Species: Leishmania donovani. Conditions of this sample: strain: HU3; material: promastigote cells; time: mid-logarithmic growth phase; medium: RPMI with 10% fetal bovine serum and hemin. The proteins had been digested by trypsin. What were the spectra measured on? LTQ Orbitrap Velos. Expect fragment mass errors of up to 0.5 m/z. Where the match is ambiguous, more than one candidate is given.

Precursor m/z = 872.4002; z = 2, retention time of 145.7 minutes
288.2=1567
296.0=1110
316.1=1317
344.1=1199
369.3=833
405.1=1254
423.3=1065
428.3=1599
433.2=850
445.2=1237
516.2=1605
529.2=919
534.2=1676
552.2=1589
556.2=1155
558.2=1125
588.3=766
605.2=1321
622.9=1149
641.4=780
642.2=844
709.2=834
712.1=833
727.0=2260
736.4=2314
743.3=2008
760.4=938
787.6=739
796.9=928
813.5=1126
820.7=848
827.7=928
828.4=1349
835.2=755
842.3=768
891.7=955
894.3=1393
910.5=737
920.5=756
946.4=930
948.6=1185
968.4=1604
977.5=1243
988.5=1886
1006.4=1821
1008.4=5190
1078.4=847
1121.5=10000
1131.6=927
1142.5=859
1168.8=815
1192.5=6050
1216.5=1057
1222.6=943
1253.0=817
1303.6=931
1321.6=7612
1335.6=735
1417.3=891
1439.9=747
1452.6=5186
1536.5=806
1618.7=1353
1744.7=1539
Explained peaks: {"y5": 552.2, "y7 +LA": 736.4, "b5": 558.2, "b9": 1008.4, "b10 +L": 1121.5, "b11 +A": 1192.5, "b12 +E": 1321.6, "b13 +M": 1452.6, "b13^2": 727.0, "y4-18": 405.1, "y5-18": 534.2, "y6-18": 605.2, "b3-18": 296.0, "b12-18": 1303.6}
Leading candidate: DPTDEHAELLAEMTTA
Estimated probability: 0.90
Theoretical neutral mass: 1742.7669 Da
Precursor neutral mass: 1742.786 Da
Order not shown by the fragments: D1-E5, H6-L9, T14-A16